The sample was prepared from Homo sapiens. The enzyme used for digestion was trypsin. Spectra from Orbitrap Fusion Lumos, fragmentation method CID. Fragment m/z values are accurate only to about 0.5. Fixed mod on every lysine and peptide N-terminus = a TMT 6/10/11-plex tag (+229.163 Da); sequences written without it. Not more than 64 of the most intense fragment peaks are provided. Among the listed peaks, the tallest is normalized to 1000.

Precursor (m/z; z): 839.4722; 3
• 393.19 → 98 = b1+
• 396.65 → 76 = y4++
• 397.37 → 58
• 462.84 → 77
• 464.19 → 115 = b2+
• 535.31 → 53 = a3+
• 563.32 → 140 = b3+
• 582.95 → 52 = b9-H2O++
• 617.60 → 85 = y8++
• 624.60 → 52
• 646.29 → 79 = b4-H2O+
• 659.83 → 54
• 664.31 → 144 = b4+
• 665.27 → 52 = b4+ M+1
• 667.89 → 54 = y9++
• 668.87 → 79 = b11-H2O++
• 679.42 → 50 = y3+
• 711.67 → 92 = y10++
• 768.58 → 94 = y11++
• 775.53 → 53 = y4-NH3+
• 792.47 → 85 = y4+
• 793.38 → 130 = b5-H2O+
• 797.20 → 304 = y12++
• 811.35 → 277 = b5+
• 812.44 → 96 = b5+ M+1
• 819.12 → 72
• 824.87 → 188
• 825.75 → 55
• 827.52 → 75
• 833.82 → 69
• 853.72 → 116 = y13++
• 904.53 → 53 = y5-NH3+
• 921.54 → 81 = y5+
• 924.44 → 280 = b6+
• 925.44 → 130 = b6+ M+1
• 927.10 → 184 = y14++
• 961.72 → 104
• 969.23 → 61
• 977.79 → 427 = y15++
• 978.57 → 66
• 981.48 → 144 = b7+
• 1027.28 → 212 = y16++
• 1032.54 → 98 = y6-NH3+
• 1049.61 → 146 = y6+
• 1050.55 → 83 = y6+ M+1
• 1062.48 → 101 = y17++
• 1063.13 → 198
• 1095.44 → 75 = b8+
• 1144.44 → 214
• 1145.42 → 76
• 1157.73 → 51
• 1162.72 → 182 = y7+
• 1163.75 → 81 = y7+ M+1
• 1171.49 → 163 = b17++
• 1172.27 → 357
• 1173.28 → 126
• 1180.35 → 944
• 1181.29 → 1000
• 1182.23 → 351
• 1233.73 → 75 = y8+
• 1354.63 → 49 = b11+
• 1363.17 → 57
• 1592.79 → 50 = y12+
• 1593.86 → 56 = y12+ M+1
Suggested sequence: M[Dioxidation]AVTFIGNSTAIQELFKR
Chance of being right: 0.90
Alternatives: none
Modifications: dioxidation on M1; Precursor mass error: +2.9 ppm; Cleavages seen: 16 of 17; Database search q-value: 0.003; Protein: Tubulin beta chain (TUBB, P07437); Order not shown by the fragments: F16-K17